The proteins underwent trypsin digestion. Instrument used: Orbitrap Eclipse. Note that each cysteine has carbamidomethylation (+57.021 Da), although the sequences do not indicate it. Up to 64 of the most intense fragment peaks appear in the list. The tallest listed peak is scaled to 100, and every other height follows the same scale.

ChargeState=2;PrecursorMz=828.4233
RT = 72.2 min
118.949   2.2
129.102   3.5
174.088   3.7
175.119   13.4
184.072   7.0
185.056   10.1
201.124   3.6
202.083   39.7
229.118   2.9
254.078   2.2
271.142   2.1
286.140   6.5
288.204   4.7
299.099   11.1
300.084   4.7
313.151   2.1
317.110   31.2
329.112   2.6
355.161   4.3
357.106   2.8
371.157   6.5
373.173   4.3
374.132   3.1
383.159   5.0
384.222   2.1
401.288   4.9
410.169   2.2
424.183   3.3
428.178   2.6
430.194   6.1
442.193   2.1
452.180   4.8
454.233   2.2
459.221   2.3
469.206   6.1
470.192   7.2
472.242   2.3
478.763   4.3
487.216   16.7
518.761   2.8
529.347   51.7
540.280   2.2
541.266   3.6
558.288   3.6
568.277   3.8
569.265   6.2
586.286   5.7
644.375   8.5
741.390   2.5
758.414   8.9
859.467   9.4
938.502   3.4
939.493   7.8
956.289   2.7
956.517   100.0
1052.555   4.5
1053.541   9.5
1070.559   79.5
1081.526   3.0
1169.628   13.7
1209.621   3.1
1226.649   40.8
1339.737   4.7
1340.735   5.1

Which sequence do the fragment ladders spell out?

The precursor is at m/z 828.4233, its charge is 2+, and its neutral mass is 1654.832 Da.

y ladder from the C-terminus, baseline water + proton = 19.018:
y1 175.119: +156.101 = R
y2 288.204: +113.085 = L/I
y3 401.288: +113.084 = L/I
y(n) 529.347: +128.059 = possibly Q, or A + G
y(n) 644.375: +115.028 = D
y(n) 758.414: +114.039 = N
y(n) 859.467: +101.053 = T
y(n) 956.517: +97.050 = P
y(n) 1070.559: +114.042 = N
y(n) 1169.628: +99.069 = V
y(n) 1226.649: +57.021 = G
y(n) 1339.737: +113.088 = L/I
Remainder from the last y ion to MH+: 316.10 = a gap (residues unknown)

For the b series, read from the N-terminus and start from a proton (1.007):
b2 202.083: +201.076 = possibly N + S
b3 317.110: +115.027 = D
b4 430.194: +113.084 = L/I
b5 487.216: +57.022 = G
b6 586.286: +99.070 = V

What the steps support is <gap 201.076>DLGVNPTND<gap 128.059>LLR; they leave the rest open. I and L are not distinguished.

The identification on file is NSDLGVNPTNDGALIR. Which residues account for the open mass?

NS weighs 201.075, for the gap of 201.076.
GA weighs 128.059, for the gap of 128.059.
Its calculated mass is 1654.827 Da, and the precursor gives 1654.832.

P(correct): 99%
Matched peaks:
- 175.119: y1+
- 288.204: y2+
- 401.288: y3+
- 529.347: y5+
- 644.375: y6+
- 758.414: y7+
- 859.467: y8+
- 956.517: y9+
- 478.763: y9++
- 1070.559: y10+
- 1169.628: y11+
- 1226.649: y12+
- 1339.737: y13+
- 202.083: b2+
- 317.110: b3+
- 430.194: b4+
- 487.216: b5+
- 586.286: b6+
- 741.390: y7-NH3+
- 938.502: y9-H2O+
- 939.493: y9-NH3+
- 1052.555: y10-H2O+
- 1053.541: y10-NH3+
- 1209.621: y12-NH3+
- 184.072: b2-H2O+
- 185.056: b2-NH3+
- 299.099: b3-H2O+
- 300.084: b3-NH3+
- 469.206: b5-H2O+
- 470.192: b5-NH3+
- 568.277: b6-H2O+
- 174.088: a2+
- 459.221: a5+
- 558.288: a6+
- 201.124: int DL-CO
- 229.118: int DL
- 271.142: int GVN
- 286.140: int DLG
- 313.151: int NPT
- 373.173: int SDLG
- 428.178: int PTND
- 1340.735: y13+ iso1